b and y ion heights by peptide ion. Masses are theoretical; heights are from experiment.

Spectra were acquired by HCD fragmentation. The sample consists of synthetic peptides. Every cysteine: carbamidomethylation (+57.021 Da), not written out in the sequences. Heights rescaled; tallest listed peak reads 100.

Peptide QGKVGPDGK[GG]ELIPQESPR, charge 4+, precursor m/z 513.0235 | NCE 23
272.172  1 = y2;
357.182  100 = y6++;
359.204  6 = y3;
408.551  3 = b11+++;
413.725  2 = y7++;
446.245  13 = b12+++;
470.272  1 = b5;
478.596  1 = b13+++;
488.246  15 = y4;
521.283  2 = b14+++;
555.781  1 = b10++;
612.323  7 = b11++;
616.305  10 = y5;
641.009  3 = y17+++;
655.857  2 = y10++;
668.865  21 = b12++;
682.352  1 = b7;
684.367  1 = y11++;
713.358  68 = y6

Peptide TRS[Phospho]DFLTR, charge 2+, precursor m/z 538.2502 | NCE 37
175.119  100 = y1;
258.156  22 = b2;
276.167  29 = y2;
389.251  20 = y3;
425.154  5 = b3;
487.726  3 = y7++;
536.319  95 = y4;
540.181  17 = b4;
651.346  33 = y5;
687.250  19 = b5;
800.334  10 = b6;
818.344  3 = y6

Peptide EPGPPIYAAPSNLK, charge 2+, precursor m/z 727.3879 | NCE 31
147.113  9 = y1;
227.103  3 = b2;
260.197  5 = y2;
284.124  2 = b3;
374.240  6 = y3;
381.177  3 = b4;
461.272  3 = y4;
537.303  5 = y10++;
558.325  84 = y5;
585.830  53 = y11++;
614.340  3 = y12++;
629.362  35 = y6;
662.867  6 = y13++;
700.399  39 = y7;
863.462  100 = y8;
896.451  5 = b9;
976.546  15 = y9;
1073.599  54 = y10;
1170.652  7 = y11;
1194.579  1 = b12;
1227.673  18 = y12

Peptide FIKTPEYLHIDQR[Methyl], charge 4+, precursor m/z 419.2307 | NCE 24
317.193  46 = y2;
341.685  29 = y5++;
363.189  30 = y8+++;
395.540  31 = y9+++;
398.227  15 = y6++;
432.220  20 = y3;
471.921  66 = y11+++;
479.759  41 = y7++;
490.302  7 = b4;
509.616  38 = y12+++;
544.280  12 = y8++;
545.304  23 = y4;
592.807  100 = y9++;
643.330  65 = y10++;
682.363  18 = y5;
707.378  5 = y11++

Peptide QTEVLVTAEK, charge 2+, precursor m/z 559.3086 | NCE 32
147.113  31 = y1;
230.114  13 = b2;
276.155  20 = y2;
347.193  25 = y3;
359.156  5 = b3;
448.240  78 = y4;
458.225  3 = b4;
547.309  74 = y5;
571.309  1 = b5;
660.393  100 = y6;
759.461  38 = y7;
888.504  39 = y8;
971.504  5 = b9;
989.551  12 = y9

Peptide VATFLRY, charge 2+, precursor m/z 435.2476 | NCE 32
171.113  32 = b2;
182.081  4 = y1;
272.160  3 = b3;
299.671  2 = y4++;
338.182  8 = y2;
451.266  35 = y3;
598.335  40 = y4;
699.382  100 = y5;
770.420  66 = y6

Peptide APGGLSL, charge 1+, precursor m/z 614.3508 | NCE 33
132.102  11 = y1;
169.097  28 = b2;
219.134  30 = y2;
226.119  19 = b3;
283.140  67 = b4;
396.224  100 = b5;
483.256  24 = b6;
543.314  72 = y6

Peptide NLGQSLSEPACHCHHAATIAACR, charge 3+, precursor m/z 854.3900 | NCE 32
175.119  6 = y1;
228.134  42 = b2;
285.156  11 = b3;
335.150  3 = y2;
406.187  5 = y3;
413.214  5 = b4;
477.224  11 = y4;
485.748  4 = y9++;
500.246  4 = b5;
554.277  2 = y10++;
590.308  5 = y5;
613.330  2 = b6;
634.293  4 = y11++;
691.356  8 = y6;
702.822  10 = y12++;
762.393  15 = y7;
782.838  9 = y13++;
818.356  5 = y14++;
833.430  22 = y8;
866.883  100 = y15++;
931.404  9 = y16++;
970.489  18 = y9;
974.920  51 = y17++;
1031.462  19 = y18++;
1074.978  35 = y19++;
1107.548  10 = y10;
1139.007  3 = y20++;
1167.518  24 = y21++;
1267.578  7 = y11;
1404.637  4 = y12;
1732.758  2 = y15

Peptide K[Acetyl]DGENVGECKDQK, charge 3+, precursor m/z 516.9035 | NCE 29
147.113  14 = y1;
275.171  37 = y2;
286.140  6 = b2;
339.666  9 = y5++;
343.161  9 = b3;
371.672  2 = b7++;
390.198  7 = y3;
432.698  14 = y7++;
472.204  11 = b4;
482.232  5 = y8++;
518.293  4 = y4;
539.253  10 = y9++;
586.247  52 = b5;
603.775  7 = y10++;
632.285  37 = y11++;
637.770  71 = b11++;
678.324  16 = y5;
685.315  11 = b6;
689.799  100 = y12++;
701.799  2 = b12++;
742.337  6 = b7;
807.367  10 = y6;
864.388  51 = y7;
871.379  5 = b8;
963.456  3 = y8;
1077.499  1 = y9